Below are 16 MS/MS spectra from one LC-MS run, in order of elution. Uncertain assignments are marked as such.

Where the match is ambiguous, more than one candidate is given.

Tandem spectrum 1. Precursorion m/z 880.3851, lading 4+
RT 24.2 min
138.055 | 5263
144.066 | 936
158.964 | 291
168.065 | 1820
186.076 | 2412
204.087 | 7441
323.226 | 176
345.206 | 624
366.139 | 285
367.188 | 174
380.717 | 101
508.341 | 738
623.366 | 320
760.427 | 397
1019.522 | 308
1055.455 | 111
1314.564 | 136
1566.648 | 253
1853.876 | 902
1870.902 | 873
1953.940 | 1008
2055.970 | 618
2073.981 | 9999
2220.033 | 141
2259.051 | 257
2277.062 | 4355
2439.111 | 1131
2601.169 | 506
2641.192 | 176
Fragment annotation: 508.341: y2 +GK[TMTpro], 623.366: y3 +D, 760.427: y4 +H, 380.717: y4^2+, 1019.522: y6 +C[Carbamidomethyl]V, 138.055: HexNAc fragment oxonium, 144.066: HexNAc fragment oxonium, 168.065: HexNAc-2H2O oxonium, 186.076: HexNAc-H2O oxonium, 204.087: HexNAc oxonium, 366.139: HexHexNAc oxonium, 1870.902: Y0, 2073.981: Y1, 2220.033: Y1+Fuc, 2277.062: Y2, 2439.111: Y3, 2601.169: Y4
Candidates, best first:
#1 [TMTpro]-N[Glycan:HexNAc5Hex3Fuc1]C[Carbamidomethyl]TGDC[Carbamidomethyl]VHDGK[TMTpro] (probable, 90%)

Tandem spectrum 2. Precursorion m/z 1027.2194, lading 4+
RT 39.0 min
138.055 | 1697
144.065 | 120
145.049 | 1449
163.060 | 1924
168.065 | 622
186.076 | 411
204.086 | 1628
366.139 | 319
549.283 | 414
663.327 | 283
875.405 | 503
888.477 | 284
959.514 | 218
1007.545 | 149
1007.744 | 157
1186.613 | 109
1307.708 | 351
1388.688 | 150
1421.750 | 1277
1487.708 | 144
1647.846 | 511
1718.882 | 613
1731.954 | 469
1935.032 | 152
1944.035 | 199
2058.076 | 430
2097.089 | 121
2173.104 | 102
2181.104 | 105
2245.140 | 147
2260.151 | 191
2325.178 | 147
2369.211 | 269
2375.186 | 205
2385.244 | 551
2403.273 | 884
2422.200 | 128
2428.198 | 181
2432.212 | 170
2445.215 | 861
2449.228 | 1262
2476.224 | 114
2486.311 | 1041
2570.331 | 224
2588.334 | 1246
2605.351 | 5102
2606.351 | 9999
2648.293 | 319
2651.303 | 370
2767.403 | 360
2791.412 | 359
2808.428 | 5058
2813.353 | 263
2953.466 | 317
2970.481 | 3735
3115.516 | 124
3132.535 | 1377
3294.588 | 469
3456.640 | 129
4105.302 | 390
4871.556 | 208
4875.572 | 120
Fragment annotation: 549.283: b2 +[TMTpro]-ED, 663.327: b3 +N, 875.405: b5 +PD, 1307.708: b6 +K[TMTpro], 1421.750: b7 +N, 1647.846: b9 +PE, 1718.882: b10 +A, 138.055: HexNAc fragment oxonium, 144.065: HexNAc fragment oxonium, 168.065: HexNAc-2H2O oxonium, 186.076: HexNAc-H2O oxonium, 204.086: HexNAc oxonium, 366.139: HexHexNAc oxonium, 2403.273: Y0, 2606.351: Y1
Candidates, best first:
#1 [TMTpro]-EDNPDK[TMTpro]NPEAPLN[Glycan:HexNAc2Hex8]VSR (probable, 90%)
Source protein: Semaphorin-7A (Sema7a, A6J4Y5) | Species: Rattus norvegicus

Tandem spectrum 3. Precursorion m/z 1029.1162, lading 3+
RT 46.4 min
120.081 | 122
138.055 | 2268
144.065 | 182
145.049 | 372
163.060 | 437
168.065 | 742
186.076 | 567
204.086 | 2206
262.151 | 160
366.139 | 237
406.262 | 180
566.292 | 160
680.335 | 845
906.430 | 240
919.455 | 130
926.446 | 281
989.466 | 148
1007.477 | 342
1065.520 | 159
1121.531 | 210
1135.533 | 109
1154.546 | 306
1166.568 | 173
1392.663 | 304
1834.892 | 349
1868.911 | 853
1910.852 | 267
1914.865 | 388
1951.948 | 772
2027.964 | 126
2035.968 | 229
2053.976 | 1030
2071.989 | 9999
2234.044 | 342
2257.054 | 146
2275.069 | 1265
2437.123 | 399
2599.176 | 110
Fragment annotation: 262.151: y2 +SR, 406.262: b1 +[TMTpro]-T, 566.292: b2 +C[Carbamidomethyl], 680.335: b3 +N, 906.430: b5 +PE, 1007.477: b6 +T, 1154.546: b7 +F, 989.466: b6-H2O, 138.055: HexNAc fragment oxonium, 144.065: HexNAc fragment oxonium, 168.065: HexNAc-2H2O oxonium, 186.076: HexNAc-H2O oxonium, 204.086: HexNAc oxonium, 366.139: HexHexNAc oxonium, 1868.911: Y0, 2071.989: Y1, 2275.069: Y2, 2437.123: Y3, 2599.176: Y4, 120.081: immonium F
Candidates, best first:
#1 [TMTpro]-TC[Carbamidomethyl]NPETFPLN[Glycan:HexNAc2Hex5]ESR (probable, 90%)
Source protein: Choline transporter-like protein 2 (Slc44a2, B4F795) | Species: Rattus norvegicus

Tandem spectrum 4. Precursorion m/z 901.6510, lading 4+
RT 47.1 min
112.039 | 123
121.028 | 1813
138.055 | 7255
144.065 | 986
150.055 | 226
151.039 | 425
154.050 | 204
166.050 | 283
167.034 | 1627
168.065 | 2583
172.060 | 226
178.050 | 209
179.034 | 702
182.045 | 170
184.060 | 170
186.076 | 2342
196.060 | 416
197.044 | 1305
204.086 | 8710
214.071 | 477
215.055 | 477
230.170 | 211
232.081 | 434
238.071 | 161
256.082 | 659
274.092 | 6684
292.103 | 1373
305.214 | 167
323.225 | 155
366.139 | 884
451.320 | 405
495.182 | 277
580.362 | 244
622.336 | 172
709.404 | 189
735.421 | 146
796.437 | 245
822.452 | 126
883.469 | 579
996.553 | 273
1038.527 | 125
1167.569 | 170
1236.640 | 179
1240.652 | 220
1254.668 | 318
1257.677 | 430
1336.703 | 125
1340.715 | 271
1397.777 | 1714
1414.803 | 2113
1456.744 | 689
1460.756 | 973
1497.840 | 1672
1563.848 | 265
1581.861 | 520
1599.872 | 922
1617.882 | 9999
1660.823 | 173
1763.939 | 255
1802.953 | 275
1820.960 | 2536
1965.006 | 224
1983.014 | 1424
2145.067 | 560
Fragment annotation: 451.320: y1 +K[TMTpro], 580.362: y2 +E, 709.404: y3 +E, 796.437: y4 +S, 883.469: y5 +S, 996.553: y6 +I, 138.055: HexNAc fragment oxonium, 144.065: HexNAc fragment oxonium, 168.065: HexNAc-2H2O oxonium, 186.076: HexNAc-H2O oxonium, 204.086: HexNAc oxonium, 274.092: NeuAc-H2O oxonium, 292.103: NeuAc oxonium, 366.139: HexHexNAc oxonium, 1414.803: Y0, 1617.882: Y1, 1763.939: Y1+Fuc, 1820.960: Y2, 1983.014: Y3, 2145.067: Y4, 305.214: tag ion
Candidates, best first:
#1 [TMTpro]-N[Glycan:HexNAc4Hex4Fuc1NeuAc2]ISSEEK[TMTpro] (probable, 90%)
Source protein: Neural cell adhesion molecule 1 (Ncam1, P13596) | Species: Rattus norvegicus

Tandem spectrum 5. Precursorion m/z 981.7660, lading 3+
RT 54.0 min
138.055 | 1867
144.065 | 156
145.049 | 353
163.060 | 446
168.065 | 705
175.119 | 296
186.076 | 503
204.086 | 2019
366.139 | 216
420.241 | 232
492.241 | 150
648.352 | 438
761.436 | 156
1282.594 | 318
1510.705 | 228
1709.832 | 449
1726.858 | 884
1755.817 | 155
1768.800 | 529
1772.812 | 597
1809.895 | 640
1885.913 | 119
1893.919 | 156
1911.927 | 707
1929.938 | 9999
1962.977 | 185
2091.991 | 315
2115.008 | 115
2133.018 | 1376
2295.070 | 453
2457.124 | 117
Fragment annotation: 175.119: y1 +R, 492.241: y4 +TTD, 420.241: b1 +[TMTpro]-D, 648.352: b3 +LD, 761.436: b4 +L, 138.055: HexNAc fragment oxonium, 144.065: HexNAc fragment oxonium, 168.065: HexNAc-2H2O oxonium, 186.076: HexNAc-H2O oxonium, 204.086: HexNAc oxonium, 366.139: HexHexNAc oxonium, 1726.858: Y0, 1929.938: Y1, 2133.018: Y2, 2295.070: Y3, 2457.124: Y4
Candidates, best first:
#1 [TMTpro]-DLDLSC[Carbamidomethyl]N[Glycan:HexNAc2Hex5]ITTDR (probable, 90%)
Source protein: Prostaglandin F2 receptor negative regulator (Ptgfrn, Q62786) | Species: Rattus norvegicus

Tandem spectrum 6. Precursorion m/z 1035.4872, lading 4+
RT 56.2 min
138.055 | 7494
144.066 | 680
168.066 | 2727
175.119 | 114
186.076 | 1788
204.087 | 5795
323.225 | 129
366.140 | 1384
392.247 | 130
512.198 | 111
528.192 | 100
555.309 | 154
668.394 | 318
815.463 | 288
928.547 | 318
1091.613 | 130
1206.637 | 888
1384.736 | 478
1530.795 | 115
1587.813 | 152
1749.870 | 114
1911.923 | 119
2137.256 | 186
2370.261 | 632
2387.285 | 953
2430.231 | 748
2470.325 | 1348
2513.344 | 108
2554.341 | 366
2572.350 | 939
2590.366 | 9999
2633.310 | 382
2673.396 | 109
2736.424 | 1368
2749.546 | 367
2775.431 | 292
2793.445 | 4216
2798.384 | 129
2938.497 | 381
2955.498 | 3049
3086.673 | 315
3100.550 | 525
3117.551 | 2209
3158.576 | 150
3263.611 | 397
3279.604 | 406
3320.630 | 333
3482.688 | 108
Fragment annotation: 175.119: y1 +R, 392.247: b1 +[TMTpro]-S, 555.309: b2 +Y, 668.394: b3 +I, 815.463: b4 +F, 928.547: b5 +I, 1091.613: b6 +Y, 1206.637: b7 +D, 138.055: HexNAc fragment oxonium, 144.066: HexNAc fragment oxonium, 168.066: HexNAc-2H2O oxonium, 186.076: HexNAc-H2O oxonium, 204.087: HexNAc oxonium, 366.140: HexHexNAc oxonium, 528.192: Hex2HexNAc oxonium, 2387.285: Y0, 2590.366: Y1, 2793.445: Y2, 2955.498: Y3, 3117.551: Y4, 3279.604: Y5
Candidates, best first:
#1 [TMTpro]-SYIFIYDGNK[TMTpro]NSTTR plus an N-glycan near 1752 Da; its composition is open (probable, 90%)

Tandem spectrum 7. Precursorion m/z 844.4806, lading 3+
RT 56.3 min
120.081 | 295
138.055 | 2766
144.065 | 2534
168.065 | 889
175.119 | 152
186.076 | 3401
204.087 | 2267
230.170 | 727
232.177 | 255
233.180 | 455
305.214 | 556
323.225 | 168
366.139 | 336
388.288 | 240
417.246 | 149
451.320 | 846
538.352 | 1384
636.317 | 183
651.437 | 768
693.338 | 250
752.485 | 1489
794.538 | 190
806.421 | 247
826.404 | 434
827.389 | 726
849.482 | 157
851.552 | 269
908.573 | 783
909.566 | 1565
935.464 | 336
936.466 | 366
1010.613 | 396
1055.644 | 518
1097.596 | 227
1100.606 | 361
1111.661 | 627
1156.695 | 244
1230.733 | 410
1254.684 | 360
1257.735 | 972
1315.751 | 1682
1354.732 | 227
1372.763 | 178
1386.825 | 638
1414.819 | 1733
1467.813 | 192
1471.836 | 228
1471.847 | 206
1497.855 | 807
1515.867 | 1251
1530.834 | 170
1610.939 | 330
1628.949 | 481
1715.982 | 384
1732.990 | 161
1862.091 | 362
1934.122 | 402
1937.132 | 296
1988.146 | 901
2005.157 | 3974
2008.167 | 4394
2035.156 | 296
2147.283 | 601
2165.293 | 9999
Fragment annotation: none
Candidates, best first: none found

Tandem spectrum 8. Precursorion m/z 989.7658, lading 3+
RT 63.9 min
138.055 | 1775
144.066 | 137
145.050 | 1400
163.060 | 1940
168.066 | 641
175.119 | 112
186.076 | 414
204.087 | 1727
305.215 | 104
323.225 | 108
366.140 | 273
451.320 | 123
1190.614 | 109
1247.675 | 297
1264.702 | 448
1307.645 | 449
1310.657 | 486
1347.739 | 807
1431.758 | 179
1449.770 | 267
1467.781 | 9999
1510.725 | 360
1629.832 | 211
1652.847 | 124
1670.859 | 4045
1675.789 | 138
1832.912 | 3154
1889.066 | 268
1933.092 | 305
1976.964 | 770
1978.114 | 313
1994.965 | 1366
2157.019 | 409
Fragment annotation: none
Candidates, best first: no reliable match

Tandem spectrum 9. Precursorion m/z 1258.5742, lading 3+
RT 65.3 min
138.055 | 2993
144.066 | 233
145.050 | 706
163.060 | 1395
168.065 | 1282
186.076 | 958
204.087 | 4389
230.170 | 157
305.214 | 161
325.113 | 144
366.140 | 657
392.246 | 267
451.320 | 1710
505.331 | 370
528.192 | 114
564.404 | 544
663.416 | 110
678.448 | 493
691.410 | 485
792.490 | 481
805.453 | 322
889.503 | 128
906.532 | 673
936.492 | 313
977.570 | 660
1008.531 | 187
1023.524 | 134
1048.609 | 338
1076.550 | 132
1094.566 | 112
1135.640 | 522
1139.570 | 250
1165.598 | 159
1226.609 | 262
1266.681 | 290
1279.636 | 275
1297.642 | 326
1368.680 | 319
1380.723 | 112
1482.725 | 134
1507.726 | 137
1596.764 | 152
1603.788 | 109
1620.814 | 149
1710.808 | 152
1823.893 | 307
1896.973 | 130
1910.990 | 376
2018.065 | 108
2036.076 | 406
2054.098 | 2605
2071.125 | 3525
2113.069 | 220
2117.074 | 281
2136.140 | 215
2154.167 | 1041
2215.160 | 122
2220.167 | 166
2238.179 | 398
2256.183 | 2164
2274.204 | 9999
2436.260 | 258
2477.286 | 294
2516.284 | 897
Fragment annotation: 451.320: y1 +K[TMTpro], 564.404: y2 +I, 678.448: y3 +N, 792.490: y4 +N, 906.532: y5 +N, 977.570: y6 +A, 1048.609: y7 +A, 1135.640: y8 +S, 1266.681: y9 +M, 1380.723: y10 +N, 392.246: b1 +[TMTpro]-S, 505.331: b2 +L, 691.410: b3 +W, 805.453: b4 +N, 936.492: b5 +M, 1023.524: b6 +S, 1094.566: b7 +A, 1165.598: b8 +A, 1279.636: b9 +N, 1507.726: b11 +NN, 1620.814: b12 +I, 889.503: y5-NH3, 1076.550: b7-H2O, 1603.788: b12-NH3, 663.416: a3, 138.055: HexNAc fragment oxonium, 144.066: HexNAc fragment oxonium, 168.065: HexNAc-2H2O oxonium, 186.076: HexNAc-H2O oxonium, 204.087: HexNAc oxonium, 366.140: HexHexNAc oxonium, 528.192: Hex2HexNAc oxonium, 2071.125: Y0, 2274.204: Y1, 2477.286: Y2, 305.214: tag ion
Candidates, best first:
#1 [TMTpro]-SLWN[Glycan:HexNAc2Hex8]MSAANNNIK[TMTpro] (probable, 90%)

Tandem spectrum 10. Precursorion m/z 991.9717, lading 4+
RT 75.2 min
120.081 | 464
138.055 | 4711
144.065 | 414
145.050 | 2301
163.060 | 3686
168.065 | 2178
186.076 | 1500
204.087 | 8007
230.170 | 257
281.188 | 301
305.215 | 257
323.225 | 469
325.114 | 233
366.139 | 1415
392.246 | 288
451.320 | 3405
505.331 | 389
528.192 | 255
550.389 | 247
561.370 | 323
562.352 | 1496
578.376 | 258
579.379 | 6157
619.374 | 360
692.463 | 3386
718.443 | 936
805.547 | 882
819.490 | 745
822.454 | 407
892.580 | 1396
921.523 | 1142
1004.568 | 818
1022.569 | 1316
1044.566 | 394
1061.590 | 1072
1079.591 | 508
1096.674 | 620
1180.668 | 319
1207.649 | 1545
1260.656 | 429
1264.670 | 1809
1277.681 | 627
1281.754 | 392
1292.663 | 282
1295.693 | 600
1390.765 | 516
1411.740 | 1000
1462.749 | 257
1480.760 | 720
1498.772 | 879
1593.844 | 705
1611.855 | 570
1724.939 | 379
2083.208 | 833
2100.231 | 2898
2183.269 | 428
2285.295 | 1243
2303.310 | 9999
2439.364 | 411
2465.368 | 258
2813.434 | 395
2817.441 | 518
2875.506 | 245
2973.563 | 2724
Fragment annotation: 451.320: y1 +K[TMTpro], 579.379: y2 +Q, 692.463: y3 +I, 805.547: y4 +L, 892.580: y5 +S, 1096.674: y7 +GF, 1281.754: y9 +GQ, 392.246: b1 +[TMTpro]-S, 505.331: b2 +I, 619.374: b3 +N, 718.443: b4 +V, 819.490: b5 +T, 1004.568: b7 +GQ, 1061.590: b8 +G, 1295.693: b10 +FS, 561.370: y2-H2O, 562.352: y2-NH3, 1044.566: b8-NH3, 1277.681: b10-H2O, 1390.765: b11-H2O, 138.055: HexNAc fragment oxonium, 144.065: HexNAc fragment oxonium, 168.065: HexNAc-2H2O oxonium, 186.076: HexNAc-H2O oxonium, 204.087: HexNAc oxonium, 366.139: HexHexNAc oxonium, 528.192: Hex2HexNAc oxonium, 2100.231: Y0, 2303.310: Y1, 120.081: immonium F, 305.215: tag ion
Candidates, best first:
#1 [TMTpro]-SIN[Glycan:HexNAc2Hex9]VTGQGFSLIQK[TMTpro] (probable, 90%)
Source protein: Plexin-B2 (Plxnb2, A6K7K6) | Species: Rattus norvegicus

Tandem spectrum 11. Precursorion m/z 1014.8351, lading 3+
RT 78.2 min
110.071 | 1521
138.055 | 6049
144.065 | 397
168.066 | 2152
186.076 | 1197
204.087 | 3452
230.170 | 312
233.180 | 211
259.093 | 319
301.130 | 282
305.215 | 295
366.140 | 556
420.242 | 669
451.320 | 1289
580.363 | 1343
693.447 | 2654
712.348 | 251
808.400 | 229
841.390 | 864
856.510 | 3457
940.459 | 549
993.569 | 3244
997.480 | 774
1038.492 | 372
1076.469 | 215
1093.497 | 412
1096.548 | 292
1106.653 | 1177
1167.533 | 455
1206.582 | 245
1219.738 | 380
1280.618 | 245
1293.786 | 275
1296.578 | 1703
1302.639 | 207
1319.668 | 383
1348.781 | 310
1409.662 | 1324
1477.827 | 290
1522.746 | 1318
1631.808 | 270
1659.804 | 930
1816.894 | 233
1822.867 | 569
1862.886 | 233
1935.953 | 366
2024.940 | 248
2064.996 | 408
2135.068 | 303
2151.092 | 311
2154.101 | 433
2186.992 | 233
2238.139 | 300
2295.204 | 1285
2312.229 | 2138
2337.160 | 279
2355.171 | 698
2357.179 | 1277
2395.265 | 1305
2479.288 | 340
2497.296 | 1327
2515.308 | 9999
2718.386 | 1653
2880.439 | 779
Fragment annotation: 451.320: y1 +K[TMTpro], 580.363: y2 +E, 693.447: y3 +L, 856.510: y4 +Y, 993.569: y5 +H, 1106.653: y6 +L, 1219.738: y7 +I, 1348.781: y8 +E, 1477.827: y9 +E, 420.242: b1 +[TMTpro]-D, 1093.497: b7, 1206.582: b8 +I, 1319.668: b9 +L, 1076.469: b7-NH3, 1302.639: b9-NH3, 138.055: HexNAc fragment oxonium, 144.065: HexNAc fragment oxonium, 168.066: HexNAc-2H2O oxonium, 186.076: HexNAc-H2O oxonium, 204.087: HexNAc oxonium, 366.140: HexHexNAc oxonium, 2312.229: Y0, 2515.308: Y1, 2718.386: Y2, 2880.439: Y3, 259.093: EE internal, 301.130: HY internal, 110.071: immonium H, 305.215: tag ion
Candidates, best first:
#1 [TMTpro]-DN[Glycan:HexNAc2Hex2]ATEEEILHYLEK[TMTpro] (probable, 90%)
Source protein: Prosaposin (Psap, P10960) | Species: Rattus norvegicus

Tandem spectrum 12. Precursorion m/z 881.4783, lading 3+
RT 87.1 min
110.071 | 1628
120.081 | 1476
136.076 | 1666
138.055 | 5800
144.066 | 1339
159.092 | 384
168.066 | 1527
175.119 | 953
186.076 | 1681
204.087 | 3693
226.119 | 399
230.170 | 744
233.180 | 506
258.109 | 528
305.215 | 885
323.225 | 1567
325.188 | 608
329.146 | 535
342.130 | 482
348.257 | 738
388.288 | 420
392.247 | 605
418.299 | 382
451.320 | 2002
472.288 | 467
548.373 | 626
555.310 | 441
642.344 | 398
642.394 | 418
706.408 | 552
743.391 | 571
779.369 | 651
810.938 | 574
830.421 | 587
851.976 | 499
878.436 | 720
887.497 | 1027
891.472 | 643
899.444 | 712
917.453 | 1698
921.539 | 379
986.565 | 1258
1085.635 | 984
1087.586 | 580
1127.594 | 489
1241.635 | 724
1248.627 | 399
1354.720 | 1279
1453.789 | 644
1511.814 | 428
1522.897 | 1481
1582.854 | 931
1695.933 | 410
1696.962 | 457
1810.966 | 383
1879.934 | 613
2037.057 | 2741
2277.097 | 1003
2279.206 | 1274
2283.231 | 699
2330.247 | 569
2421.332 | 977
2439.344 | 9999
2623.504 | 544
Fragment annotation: 175.119: y1 +R, 472.288: y4 +SPI, 642.394: y6 +GL, 887.497: y9 +SSA, 986.565: y10 +V, 1085.635: y11 +V, 1522.897: y15, 1696.962: y17 +SS, 392.247: b1 +[TMTpro]-S, 555.310: b2 +Y, 642.344: b3 +S, 743.391: b4 +T, 830.421: b5 +S, 917.453: b6 +S, 1127.594: b8 +PI, 1241.635: b9 +N, 1354.720: b10 +I, 1453.789: b11 +V, 899.444: b6-H2O, 138.055: HexNAc fragment oxonium, 144.066: HexNAc fragment oxonium, 168.066: HexNAc-2H2O oxonium, 186.076: HexNAc-H2O oxonium, 204.087: HexNAc oxonium, 2439.344: Y0, 325.188: PIN internal, 136.076: immonium Y, 305.215: tag ion
Candidates, best first:
#1 [TMTpro]-SYSTSSPINIVVSSAGLSPIR with O-linked sugar of composition HexNAc1 (+203.079 Da) (unlocalised) (probable, 90%)

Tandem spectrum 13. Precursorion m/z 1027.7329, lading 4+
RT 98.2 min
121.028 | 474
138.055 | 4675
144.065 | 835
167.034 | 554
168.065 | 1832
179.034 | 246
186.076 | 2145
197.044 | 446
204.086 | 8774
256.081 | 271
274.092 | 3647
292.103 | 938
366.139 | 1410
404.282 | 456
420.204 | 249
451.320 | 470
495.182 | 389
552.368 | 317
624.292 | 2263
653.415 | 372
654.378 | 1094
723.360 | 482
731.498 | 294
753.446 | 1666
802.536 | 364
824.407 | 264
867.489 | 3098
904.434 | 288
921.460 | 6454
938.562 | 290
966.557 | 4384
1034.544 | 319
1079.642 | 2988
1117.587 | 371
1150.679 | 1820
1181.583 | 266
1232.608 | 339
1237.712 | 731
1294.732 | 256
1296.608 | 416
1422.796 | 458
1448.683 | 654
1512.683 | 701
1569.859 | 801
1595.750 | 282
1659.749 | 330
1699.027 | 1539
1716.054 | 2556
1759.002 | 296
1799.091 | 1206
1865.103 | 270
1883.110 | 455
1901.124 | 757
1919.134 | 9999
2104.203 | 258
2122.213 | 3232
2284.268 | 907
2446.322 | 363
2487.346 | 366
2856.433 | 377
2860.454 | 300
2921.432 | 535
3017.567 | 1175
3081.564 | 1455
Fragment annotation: 451.320: y1 +K[TMTpro], 552.368: y2 +T, 653.415: y3 +T, 404.282: b1 +[TMTpro]-V, 731.498: b4 +LTL, 802.536: b5 +A, 138.055: HexNAc fragment oxonium, 144.065: HexNAc fragment oxonium, 168.065: HexNAc-2H2O oxonium, 186.076: HexNAc-H2O oxonium, 204.086: HexNAc oxonium, 274.092: NeuAc-H2O oxonium, 292.103: NeuAc oxonium, 366.139: HexHexNAc oxonium, 1716.054: Y0, 1919.134: Y1, 2122.213: Y2, 2284.268: Y3, 2446.322: Y4
Candidates, best first:
#1 [TMTpro]-VLTLAN[Glycan:HexNAc5Hex4Fuc1NeuAc2]FTTK[TMTpro] (probable, 90%)
Source protein: Thy-1 membrane glycoprotein (Thy1, P01830) | Species: Rattus norvegicus

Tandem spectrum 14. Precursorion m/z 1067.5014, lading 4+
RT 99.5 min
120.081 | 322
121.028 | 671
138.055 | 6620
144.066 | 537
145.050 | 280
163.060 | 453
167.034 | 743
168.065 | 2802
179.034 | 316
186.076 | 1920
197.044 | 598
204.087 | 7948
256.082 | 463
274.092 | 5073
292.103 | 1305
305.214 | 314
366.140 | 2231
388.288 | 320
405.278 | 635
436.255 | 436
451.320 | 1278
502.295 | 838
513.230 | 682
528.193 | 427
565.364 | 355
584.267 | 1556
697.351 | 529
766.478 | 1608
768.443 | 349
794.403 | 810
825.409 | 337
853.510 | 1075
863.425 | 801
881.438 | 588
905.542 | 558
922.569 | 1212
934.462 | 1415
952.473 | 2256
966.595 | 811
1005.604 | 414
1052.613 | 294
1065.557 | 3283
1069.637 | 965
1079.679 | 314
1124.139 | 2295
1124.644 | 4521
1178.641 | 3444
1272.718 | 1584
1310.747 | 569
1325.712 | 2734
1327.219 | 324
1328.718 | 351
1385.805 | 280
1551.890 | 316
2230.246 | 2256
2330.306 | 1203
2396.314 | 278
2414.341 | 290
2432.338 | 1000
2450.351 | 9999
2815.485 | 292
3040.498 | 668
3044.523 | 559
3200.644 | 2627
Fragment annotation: 451.320: y1 +K[TMTpro], 565.364: y2 +N, 922.569: y5 +PFL, 1069.637: y6 +F, 436.255: b1 +[TMTpro]-M, 794.403: b4 +TQE, 881.438: b5 +S, 952.473: b6 +A, 1065.557: b7 +L, 1178.641: b8 +I, 1325.712: b9 +F, 905.542: y5-NH3, 1052.613: y6-NH3, 863.425: b5-H2O, 934.462: b6-H2O, 138.055: HexNAc fragment oxonium, 144.066: HexNAc fragment oxonium, 168.065: HexNAc-2H2O oxonium, 186.076: HexNAc-H2O oxonium, 204.087: HexNAc oxonium, 366.140: HexHexNAc oxonium, 528.193: Hex2HexNAc oxonium, 1124.139: Y0^2+, 1327.219: Y2^2+, 2450.351: Y1, 2815.485: Y3, 120.081: immonium F, 305.214: tag ion, 1124.644: Y0^2+ isotope
Candidates, best first:
#1 [TMTpro]-MTQESALIFPFLNK[TMTpro], glycosylated (about 2020 Da of glycan, composition uncertain) (probable, 90%)

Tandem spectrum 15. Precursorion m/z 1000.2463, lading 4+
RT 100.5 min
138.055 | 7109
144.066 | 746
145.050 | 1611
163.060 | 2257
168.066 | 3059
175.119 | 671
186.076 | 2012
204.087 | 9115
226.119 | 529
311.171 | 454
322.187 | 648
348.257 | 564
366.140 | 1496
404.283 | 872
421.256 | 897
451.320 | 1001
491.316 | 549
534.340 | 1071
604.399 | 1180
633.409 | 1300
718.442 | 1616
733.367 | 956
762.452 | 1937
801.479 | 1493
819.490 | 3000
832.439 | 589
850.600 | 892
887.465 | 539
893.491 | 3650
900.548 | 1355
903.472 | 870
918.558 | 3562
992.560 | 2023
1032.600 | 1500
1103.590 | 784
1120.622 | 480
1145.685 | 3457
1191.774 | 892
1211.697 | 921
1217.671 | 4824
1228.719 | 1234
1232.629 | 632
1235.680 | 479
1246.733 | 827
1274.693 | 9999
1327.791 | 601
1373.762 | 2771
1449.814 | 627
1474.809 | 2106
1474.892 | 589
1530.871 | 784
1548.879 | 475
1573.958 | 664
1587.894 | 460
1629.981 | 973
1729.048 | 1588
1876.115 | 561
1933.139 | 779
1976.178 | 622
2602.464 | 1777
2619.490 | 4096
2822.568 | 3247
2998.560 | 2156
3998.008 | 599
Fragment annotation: 175.119: y1 +R, 322.187: y2 +F, 421.256: y3 +V, 534.340: y4 +I, 633.409: y5 +V, 762.452: y6 +E, 893.491: y7 +M, 992.560: y8 +V, 1120.622: y9 +Q, 1217.671: y10 +P, 1274.693: y11 +G, 1373.762: y12 +V, 1474.809: y13 +T, 1587.894: y14 +L, 404.283: b1 +[TMTpro]-V, 491.316: b2 +S, 604.399: b3 +I, 718.442: b4 +N, 819.490: b5 +T, 918.558: b6 +V, 1032.600: b7 +N, 1145.685: b8 +L, 1246.733: b9 +T, 1103.590: y9-NH3, 801.479: b5-H2O, 900.548: b6-H2O, 1228.719: b9-H2O, 1327.791: b10-H2O, 138.055: HexNAc fragment oxonium, 144.066: HexNAc fragment oxonium, 168.066: HexNAc-2H2O oxonium, 186.076: HexNAc-H2O oxonium, 204.087: HexNAc oxonium, 366.140: HexHexNAc oxonium, 2619.490: Y0, 2822.568: Y1, 226.119: PQ internal
Candidates, best first:
#1 [TMTpro]-VSINTVN[Glycan:HexNAc2Hex6]LTVGPQVMEVIVFR (probable, 90%)
Source protein: Transmembrane glycoprotein NMB (Gpnmb, Q6P7C7) | Species: Rattus norvegicus

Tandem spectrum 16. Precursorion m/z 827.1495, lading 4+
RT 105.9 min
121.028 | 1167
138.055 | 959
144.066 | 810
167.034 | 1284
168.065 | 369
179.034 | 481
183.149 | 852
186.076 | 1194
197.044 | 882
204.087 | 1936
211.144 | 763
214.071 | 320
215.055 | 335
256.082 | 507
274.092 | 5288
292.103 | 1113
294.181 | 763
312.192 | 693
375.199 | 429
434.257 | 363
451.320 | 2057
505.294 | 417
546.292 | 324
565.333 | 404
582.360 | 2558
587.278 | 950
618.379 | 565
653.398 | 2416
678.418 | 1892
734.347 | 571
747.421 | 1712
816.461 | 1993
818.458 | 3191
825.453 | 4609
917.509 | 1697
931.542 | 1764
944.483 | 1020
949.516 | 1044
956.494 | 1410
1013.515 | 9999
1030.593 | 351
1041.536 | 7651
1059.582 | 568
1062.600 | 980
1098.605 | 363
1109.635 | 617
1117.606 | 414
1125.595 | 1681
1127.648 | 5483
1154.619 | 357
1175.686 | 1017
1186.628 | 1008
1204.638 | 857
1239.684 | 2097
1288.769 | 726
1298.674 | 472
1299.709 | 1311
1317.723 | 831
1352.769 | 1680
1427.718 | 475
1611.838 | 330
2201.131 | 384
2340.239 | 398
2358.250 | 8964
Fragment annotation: 375.199: y3 +EAR, 587.278: y5 +PD, 734.347: y6 +F, 944.483: y8 +PL, 1041.536: y9 +P, 1154.619: y10 +L, 1298.674: y12 +GS, 1427.718: y13 +E, 1611.838: y15 +AL, 434.257: b1 +[TMTpro]-E, 505.294: b2 +A, 618.379: b3 +L, 747.421: b4 +E, 818.458: b5 +A, 931.542: b6 +L, 1117.606: b8 +EG, 1204.638: b9 +S, 1317.723: b10 +L, 1186.628: b9-H2O, 1299.709: b10-H2O, 138.055: HexNAc fragment oxonium, 144.066: HexNAc fragment oxonium, 168.065: HexNAc-2H2O oxonium, 186.076: HexNAc-H2O oxonium, 204.087: HexNAc oxonium, 274.092: NeuAc-H2O oxonium, 292.103: NeuAc oxonium, 2358.250: Y0, 183.149: LP-CO internal, 211.144: LP internal
Candidates, best first:
#1 [TMTpro]-EALEALEGS[Glycan:O-HexNAc1Hex1NeuAc2]LPPLFPDEAR (probable, 90%)
Source protein: Seizure 6-like protein (Sez6l, D4AD89) | Species: Rattus norvegicus

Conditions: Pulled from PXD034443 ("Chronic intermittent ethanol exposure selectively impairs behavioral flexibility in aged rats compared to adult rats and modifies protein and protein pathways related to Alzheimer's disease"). The sample is from Rattus norvegicus. Sample details: material: hippocampus; time: aged (70 weeks old at start); tmt mix: ethanol gavage and water gavage rats; fraction: 13. Protease: trypsin. The peptides were measured on Q Exactive HF.